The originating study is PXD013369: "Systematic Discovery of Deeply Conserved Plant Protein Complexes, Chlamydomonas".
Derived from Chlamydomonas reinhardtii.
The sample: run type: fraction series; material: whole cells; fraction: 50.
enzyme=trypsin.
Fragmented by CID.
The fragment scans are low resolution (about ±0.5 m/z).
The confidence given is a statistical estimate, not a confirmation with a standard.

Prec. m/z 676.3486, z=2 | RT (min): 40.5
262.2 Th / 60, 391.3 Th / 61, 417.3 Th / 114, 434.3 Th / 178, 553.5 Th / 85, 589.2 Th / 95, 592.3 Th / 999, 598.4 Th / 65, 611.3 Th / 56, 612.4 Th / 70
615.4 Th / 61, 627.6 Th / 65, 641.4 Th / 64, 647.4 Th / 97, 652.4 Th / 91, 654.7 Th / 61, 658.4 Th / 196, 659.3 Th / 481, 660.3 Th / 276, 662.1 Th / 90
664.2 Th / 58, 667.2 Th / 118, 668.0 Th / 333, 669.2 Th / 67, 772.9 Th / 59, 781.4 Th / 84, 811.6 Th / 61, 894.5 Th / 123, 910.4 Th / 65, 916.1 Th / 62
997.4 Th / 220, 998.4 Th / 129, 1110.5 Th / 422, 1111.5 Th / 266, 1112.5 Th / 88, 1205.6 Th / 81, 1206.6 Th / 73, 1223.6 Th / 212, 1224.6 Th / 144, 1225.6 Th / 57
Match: KILSEEFGWDK [very strong, 99%]
Modifications: none
Elemental formula: C63H94N14O19
Theoretical neutral mass: 1350.6820 Da
Intensity explained: 35%
Bond coverage: 8 of 10
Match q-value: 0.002
Source protein: Elongation factor Tu, chloroplastic (CHLRE_12g516200v5, A8JHX9)
Position in protein: 620-630
Precursor neutral mass: 1350.683 Da
Stretches of unproven order: F7-W9
Assigned peaks: 1110.5 y9; 1111.5 y9 13C; 997.4 y8; 1223.6 y10; 1224.6 y10 13C; 998.4 y8 13C; 667.2 precursor-H2O++; 652.4 y5; 553.5 b5-H2O; 781.4 y6; 1205.6 b10; 612.4 y10++; 910.4 y7; 391.3 y6++; 262.2 y2